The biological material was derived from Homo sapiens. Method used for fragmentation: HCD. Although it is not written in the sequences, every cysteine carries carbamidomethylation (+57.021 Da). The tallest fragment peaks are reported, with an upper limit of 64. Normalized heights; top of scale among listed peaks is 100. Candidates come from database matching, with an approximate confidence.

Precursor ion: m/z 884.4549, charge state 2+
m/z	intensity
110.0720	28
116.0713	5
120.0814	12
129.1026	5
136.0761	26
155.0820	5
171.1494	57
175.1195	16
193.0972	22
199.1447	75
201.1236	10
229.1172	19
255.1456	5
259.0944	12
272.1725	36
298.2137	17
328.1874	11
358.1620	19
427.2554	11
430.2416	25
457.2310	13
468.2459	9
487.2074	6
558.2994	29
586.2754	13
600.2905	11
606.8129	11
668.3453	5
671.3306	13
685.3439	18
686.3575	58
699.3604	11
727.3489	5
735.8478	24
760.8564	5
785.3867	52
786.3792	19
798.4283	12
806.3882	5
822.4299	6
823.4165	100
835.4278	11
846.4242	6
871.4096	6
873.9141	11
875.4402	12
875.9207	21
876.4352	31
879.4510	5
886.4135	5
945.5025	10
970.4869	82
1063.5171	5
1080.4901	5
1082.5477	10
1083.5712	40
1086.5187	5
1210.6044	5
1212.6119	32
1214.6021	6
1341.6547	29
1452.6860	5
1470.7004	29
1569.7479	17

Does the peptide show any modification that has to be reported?
No modification to report.

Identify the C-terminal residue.
R = arginine.

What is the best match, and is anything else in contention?
- VVVEEELFHQQGTPR 99%

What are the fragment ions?
immonium H (110.0720), immonium F (120.0814), a2 (171.1494), y1 (175.1195), b2 (199.1447), internal VE-CO (201.1236), internal VE (229.1172), y2-NH3 (255.1456), internal EE (259.0944), y2 (272.1725), b3 (298.2137), internal VVE (328.1874), internal VEE (358.1620), b4 (427.2554), y4 (430.2416), internal VVEE (457.2310), internal VEEE (487.2074), y5 (558.2994), y10++ (606.8129), y6-H2O (668.3453), y11++ (671.3306), b6 (685.3439), y6 (686.3575), y12++ (735.8478), y13++ (785.3867), b7 (798.4283), y7-NH3 (806.3882), y7 (823.4165), precursor-H2O++ (875.4402), b8 (945.5025), y8 (970.4869), b9 (1082.5477), y9 (1083.5712), b10 (1210.6044), y10 (1212.6119), y11 (1341.6547), y12-H2O (1452.6860), y12 (1470.7004)

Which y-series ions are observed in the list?
y1, y2, y4, y5, y6, y7, y8, y9, y10, y11, y12 and y13.